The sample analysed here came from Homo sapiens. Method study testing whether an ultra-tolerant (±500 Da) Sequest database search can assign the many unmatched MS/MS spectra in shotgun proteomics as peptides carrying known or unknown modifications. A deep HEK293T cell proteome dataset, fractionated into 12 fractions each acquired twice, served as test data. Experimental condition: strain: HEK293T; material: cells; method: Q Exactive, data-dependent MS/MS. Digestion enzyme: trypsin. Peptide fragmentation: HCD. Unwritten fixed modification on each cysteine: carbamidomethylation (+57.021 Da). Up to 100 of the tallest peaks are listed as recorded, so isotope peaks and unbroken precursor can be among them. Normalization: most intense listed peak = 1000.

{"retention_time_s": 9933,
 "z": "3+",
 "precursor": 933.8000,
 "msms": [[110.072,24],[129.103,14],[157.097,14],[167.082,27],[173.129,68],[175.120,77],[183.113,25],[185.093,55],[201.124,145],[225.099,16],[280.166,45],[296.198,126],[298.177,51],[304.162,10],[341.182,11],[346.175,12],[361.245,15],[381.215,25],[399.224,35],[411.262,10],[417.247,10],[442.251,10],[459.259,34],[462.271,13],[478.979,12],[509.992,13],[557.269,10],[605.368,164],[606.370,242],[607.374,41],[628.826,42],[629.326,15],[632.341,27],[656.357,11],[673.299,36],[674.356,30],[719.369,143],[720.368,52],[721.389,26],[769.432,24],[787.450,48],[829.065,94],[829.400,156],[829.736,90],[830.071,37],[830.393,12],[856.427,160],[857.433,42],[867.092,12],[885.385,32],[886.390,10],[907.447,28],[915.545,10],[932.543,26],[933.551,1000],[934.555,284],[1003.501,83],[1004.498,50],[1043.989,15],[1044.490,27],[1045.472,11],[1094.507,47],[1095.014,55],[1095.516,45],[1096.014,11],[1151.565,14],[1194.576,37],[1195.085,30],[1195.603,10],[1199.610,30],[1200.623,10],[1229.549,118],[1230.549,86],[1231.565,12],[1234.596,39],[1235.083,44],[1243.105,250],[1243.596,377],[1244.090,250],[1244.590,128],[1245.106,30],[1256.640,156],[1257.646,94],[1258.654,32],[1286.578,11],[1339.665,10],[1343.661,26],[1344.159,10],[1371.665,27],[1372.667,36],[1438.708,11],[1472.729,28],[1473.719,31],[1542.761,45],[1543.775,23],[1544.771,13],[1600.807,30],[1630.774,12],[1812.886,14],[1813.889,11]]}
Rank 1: LSIPSLTCNPDKTDGPVFHSNTLER with an M+1 precursor 90%
Molecular formula: C120H192N34O41S
Theoretical neutral mass: 2797.3705 Da
Share of listed intensity explained: 58%
Protein match: Angiomotin (AMOT, Q4VCS5)
Location: 1040-1064
Species: Homo sapiens
Precursor neutral mass: 2798.378 Da (M+1 peak)
Order not fixed by the main ion series: L1-S2, S5-L6, C8-N9, P10-D11, P16-V17, N21-T22
Peak labels:
imm. H	110.07
int. PS-CO	157.10
int. PS-H2O	167.08
a2+	173.13
y1+	175.12
b2-H2O+	183.11
int. PS	185.09
b2+	201.12
int. HS	225.10
int. SIP-H2O	280.17
b3-H2O+	296.20
int. SIP	298.18
y2+	304.16
int. PDK	341.18
int. PSLT	399.22
b4+	411.26
y3+	417.25
y11++	628.83
y11++ isotope	629.33
y5+	632.34
int. PSLTCN	673.30
y6+	719.37
y6+ isotope	720.37
y22+++	829.07
y22+++ isotope	829.40
y22+++ 2nd isotope	829.74
y22+++ 3rd isotope	830.07
y7+	856.43
y7+ isotope	857.43
y8+	1003.50
y8+ isotope	1004.50
y18++	1043.99
y18++ isotope	1044.49
y19++	1094.51
y19++ isotope	1095.01
y19++ 2nd isotope	1095.52
y19++ 3rd isotope	1096.01
y21++	1194.58
y21++ isotope	1195.09
y10+	1199.61
y10+ isotope	1200.62
y22-NH3++	1234.60
y22++	1243.11
y22++ isotope	1243.60
y22++ 2nd isotope	1244.09
y22++ 3rd isotope	1244.59
y11+	1256.64
y11+ isotope	1257.65
y11+ 2nd isotope	1258.65
y12+	1371.67
y12+ isotope	1372.67
y13+	1472.73
b14+	1542.76
b14+ isotope	1543.78
b14+ 2nd isotope	1544.77
y14+	1600.81
y16+	1812.89
y16+ isotope	1813.89